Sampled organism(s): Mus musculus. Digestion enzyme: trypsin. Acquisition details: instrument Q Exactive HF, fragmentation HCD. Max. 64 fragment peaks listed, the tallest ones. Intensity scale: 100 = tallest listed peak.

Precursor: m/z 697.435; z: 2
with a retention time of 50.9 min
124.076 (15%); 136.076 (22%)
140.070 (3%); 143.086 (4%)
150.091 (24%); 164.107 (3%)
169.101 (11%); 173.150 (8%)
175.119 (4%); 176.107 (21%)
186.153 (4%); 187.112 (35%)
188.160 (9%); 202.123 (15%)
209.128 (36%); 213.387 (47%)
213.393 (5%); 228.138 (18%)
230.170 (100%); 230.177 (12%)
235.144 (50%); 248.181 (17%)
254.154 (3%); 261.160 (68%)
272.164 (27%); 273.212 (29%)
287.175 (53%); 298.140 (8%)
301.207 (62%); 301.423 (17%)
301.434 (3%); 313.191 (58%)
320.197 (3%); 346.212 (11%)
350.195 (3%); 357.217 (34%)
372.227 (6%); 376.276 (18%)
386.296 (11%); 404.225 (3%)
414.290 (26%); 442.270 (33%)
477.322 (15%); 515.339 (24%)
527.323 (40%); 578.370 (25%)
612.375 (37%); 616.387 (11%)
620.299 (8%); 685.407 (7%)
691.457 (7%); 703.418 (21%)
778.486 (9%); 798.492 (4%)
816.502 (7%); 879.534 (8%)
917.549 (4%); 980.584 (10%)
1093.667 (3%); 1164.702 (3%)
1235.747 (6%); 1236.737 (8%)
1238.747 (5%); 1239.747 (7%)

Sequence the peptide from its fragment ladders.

With m/z 697.435 and charge 2+, the precursor has a neutral mass of 1392.855 Da.

With water plus a proton (19.018) as the starting point, the y ladder from the C-terminus reads:
y1 376.276: +357.258 = K(+229.16)
y2 477.322: +101.046 = T
y3 578.370: +101.048 = T
y4 691.457: +113.087 = L/I
y5 778.486: +87.029 = S
y6 879.534: +101.048 = T
y7 980.584: +101.050 = T
y8 1093.667: +113.083 = L/I
Subtracting the last y ion from MH+: 300.20 = A with the terminal +229.16

b ions, from the N-terminus, starting at a proton (1.007):
b1 301.207: +300.200 = A with the terminal +229.16
b2 414.290: +113.083 = L/I
b3 515.339: +101.049 = T
b4 616.387: +101.048 = T
b5 703.418: +87.031 = S
b6 816.502: +113.084 = L/I
b7 917.549: +101.047 = T
Interval from the last b ion to the full peptide (MH+ less H2O): 458.30 = a mass that would fit K(+229.16) + T

The spectrum matches (tmt)-AITTSLTTK(tmt), whose calculated mass is 1392.859 Da. Note that the steps do not separate L from I.

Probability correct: 0.99
Interpreted peaks: 376.276 [y1], 477.322 [y2], 578.370 [y3], 691.457 [y4], 778.486 [y5], 879.534 [y6], 980.584 [y7], 1093.667 [y8], 301.207 [b1], 414.290 [b2], 515.339 [b3], 616.387 [b4], 703.418 [b5], 816.502 [b6], 917.549 [b7], 685.407 [b5-H2O], 798.492 [b6-H2O], 273.212 [a1], 386.296 [a2], 230.170 [cleaved tag]